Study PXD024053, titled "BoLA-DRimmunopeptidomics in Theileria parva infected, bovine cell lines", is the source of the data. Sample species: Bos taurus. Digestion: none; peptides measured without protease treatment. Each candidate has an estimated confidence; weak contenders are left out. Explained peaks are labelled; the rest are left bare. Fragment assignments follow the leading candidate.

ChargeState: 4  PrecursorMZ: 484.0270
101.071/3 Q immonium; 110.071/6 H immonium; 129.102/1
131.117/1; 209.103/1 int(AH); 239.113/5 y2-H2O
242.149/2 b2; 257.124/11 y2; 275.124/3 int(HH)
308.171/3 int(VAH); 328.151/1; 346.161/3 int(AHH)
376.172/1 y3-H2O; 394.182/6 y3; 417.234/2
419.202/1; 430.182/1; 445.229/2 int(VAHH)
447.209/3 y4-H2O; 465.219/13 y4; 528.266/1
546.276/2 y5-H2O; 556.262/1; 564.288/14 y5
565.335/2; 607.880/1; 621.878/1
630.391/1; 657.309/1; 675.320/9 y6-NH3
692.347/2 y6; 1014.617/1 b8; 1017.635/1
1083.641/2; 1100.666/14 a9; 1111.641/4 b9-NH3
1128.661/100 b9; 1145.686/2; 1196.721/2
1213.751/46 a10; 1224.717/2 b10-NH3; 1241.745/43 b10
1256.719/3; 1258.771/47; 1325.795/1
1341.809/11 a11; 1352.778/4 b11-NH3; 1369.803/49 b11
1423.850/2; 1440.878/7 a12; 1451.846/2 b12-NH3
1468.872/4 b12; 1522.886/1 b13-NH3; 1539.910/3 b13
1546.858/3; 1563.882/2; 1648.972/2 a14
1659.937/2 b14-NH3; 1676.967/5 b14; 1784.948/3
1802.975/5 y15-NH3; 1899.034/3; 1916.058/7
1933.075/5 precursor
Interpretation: LQIFRRLSNLQVAHHT (0.99)
Molecular formula: C86H141N29O22 | Share of listed intensity explained: 81% | Bonds covered: 8 of 15 | Neutral mass: 1932.079 Da | Residues the ladder does not order: L1-Q2, I3-S8, H15-T16